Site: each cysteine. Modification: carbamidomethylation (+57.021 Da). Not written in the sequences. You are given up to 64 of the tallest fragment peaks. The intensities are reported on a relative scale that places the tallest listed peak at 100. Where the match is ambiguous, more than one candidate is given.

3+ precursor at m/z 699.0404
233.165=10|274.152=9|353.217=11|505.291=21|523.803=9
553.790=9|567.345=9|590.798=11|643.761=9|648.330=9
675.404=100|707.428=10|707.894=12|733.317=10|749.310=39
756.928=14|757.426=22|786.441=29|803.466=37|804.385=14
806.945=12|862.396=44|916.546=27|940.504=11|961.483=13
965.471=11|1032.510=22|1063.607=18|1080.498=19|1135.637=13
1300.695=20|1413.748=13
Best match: GKTEM[+15.9949]DALVAFLQGLGTSIK
Match confidence: good, 90%
Elemental formula: C92H155N23O30S
Calculated mass: 2094.1031 Da
Precursor error: -1.8 ppm
Residues whose order the peaks leave open: G1-A7, G14-L15, G16-K20
Peak identities:
mz,ion
505.291,y5
523.803,y10-NH3++
675.404,y7
749.310,b7
786.441,y8-NH3
803.466,y8
862.396,b8
916.546,y9
961.483,b9
1032.510,b10
1063.607,y10

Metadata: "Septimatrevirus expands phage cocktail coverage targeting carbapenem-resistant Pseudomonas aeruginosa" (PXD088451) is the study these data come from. Digestion was done with trypsin. Spectrometer: timsTOF HT.